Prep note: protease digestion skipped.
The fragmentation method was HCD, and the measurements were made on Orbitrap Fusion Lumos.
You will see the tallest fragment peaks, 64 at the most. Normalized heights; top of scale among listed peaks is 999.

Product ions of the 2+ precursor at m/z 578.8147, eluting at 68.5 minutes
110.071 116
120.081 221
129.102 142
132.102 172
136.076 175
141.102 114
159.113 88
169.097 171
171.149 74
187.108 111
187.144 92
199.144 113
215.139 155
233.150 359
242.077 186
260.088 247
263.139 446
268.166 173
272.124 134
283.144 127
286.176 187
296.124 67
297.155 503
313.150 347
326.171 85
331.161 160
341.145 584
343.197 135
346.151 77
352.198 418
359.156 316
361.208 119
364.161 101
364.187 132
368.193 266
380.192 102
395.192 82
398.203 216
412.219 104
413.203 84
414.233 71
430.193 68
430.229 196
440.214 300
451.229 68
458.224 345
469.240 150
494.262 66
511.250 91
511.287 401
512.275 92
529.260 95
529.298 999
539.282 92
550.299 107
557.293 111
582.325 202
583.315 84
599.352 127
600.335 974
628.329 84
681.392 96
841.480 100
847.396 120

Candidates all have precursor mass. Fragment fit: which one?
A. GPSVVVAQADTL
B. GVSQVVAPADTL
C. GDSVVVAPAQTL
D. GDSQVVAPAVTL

C: GDSVVVAPAQTL.

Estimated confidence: almost certain, 99%
Fragment assignments:
132.102  y1+
141.102  internal-AP-CO
159.113  internal-SV-CO
169.097  internal-AP
171.149  internal-VV-CO
187.108  internal-SV
199.144  internal-VV
215.139  y2-H2O+
233.150  y2+
242.077  b3-H2O+
260.088  b3+
268.166  internal-VAP
286.176  internal-SVV
297.155  internal-PAQ
331.161  a4+
341.145  b4-H2O+
343.197  y3-H2O+
359.156  b4+
361.208  y3+
368.193  internal-APAQ
398.203  internal-PAQT
414.233  y4-H2O+
430.229  a5+
440.214  b5-H2O+
458.224  b5+
511.287  y5-H2O+
512.275  y5-NH3+
529.298  y5+
539.282  b6-H2O+
557.293  b6+
582.325  y6-H2O+
600.335  y6+
628.329  b7+
681.392  y7-H2O+